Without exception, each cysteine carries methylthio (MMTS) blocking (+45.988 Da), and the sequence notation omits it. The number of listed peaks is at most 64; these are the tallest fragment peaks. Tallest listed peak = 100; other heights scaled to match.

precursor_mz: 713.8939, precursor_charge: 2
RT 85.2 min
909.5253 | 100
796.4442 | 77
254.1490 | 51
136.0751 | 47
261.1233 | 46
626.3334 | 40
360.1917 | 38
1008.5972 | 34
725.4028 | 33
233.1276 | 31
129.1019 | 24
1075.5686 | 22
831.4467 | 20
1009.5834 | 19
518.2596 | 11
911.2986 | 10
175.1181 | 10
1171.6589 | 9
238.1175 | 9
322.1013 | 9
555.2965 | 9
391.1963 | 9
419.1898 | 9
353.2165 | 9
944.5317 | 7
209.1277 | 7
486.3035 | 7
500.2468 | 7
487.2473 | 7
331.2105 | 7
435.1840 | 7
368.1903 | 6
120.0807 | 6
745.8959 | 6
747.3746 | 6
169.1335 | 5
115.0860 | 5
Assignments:
Y immonium 136.0751
y1 175.1181
PY-CO internal 233.1276
b3-H2O 238.1175
PY internal 261.1233
y3 331.2105
PYV internal 360.1917
a4 391.1963
b4 419.1898
b5-H2O 500.2468
b5 518.2596
y5 555.2965
y6 626.3334
y7 725.4028
y8 796.4442
y9 909.5253
y10 1008.5972
y11 1171.6589
Peptide: ASPYVIAVASHGVR
ID confidence: 0.99
Modifications: none | Calculated mass: 1425.7728 Da | Intensity explained: 69% | Bonds covered: 9 of 13 | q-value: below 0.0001 | Protein: General amino acid permease AGP1 (AGP1, P25376) | Residues: 389-402 | Protein's organism: Saccharomyces cerevisiae

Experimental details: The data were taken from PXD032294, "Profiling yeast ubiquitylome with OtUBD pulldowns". Sample source (organism): Saccharomyces cerevisiae. The study tests an affinity resin built from a high-affinity ubiquitin-binding domain (OtUBD) for enriching ubiquitylated proteins from budding yeast lysates. One experiment compares OtUBD resin with a control resin under native and denaturing lysis. A second compares OtUBD-enriched ubiquitylomes of wild-type yeast with E3 ligase deletion strains (bre1Δ, pib1Δ) by label-free quantitation. The sample: material: whole cell lysate, affinity pulldown eluate; medium: YPD; time: mid-exponential phase. Protein digestion was performed with trypsin. Spectrometer: Q Exactive.